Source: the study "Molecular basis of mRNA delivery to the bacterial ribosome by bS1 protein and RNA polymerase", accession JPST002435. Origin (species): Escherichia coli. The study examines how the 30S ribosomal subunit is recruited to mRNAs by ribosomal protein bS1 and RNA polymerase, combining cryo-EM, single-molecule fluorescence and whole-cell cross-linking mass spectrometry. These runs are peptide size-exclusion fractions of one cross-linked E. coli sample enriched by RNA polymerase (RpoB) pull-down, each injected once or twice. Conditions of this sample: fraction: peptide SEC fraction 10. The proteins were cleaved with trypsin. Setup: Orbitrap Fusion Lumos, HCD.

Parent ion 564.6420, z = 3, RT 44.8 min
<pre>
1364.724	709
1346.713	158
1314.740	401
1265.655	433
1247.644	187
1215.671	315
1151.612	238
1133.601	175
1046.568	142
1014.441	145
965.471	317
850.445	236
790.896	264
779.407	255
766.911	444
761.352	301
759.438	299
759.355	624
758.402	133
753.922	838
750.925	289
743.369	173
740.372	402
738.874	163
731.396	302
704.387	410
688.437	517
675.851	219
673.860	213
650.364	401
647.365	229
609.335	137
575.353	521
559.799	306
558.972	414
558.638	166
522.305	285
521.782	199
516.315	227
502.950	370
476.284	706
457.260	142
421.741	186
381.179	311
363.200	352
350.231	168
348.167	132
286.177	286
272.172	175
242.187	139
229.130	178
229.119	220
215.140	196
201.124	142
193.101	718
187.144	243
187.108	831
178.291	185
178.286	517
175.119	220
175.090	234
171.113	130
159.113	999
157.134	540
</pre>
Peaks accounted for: 175.12: y1 +R, 522.31: y4 +SFI, 650.36: y5 +Q, 779.41: y6 +E, 850.45: y7 +A, 965.47: y8 +D, 421.74: b7 2+, 457.26: b8 2+ +A, 521.78: b9 2+ +E, 558.64: prec-H2O 3+, 558.97: prec-NH3 3+
Leading candidate: RKLESLDAEQSFIR [0.90]
Theoretical neutral mass: 1690.9002 Da
Mass error: +2.3 ppm
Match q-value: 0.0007
Species: Escherichia coli
Observed mass: 1690.904 Da
Residues whose order the peaks leave open: R1-L6, S11-I13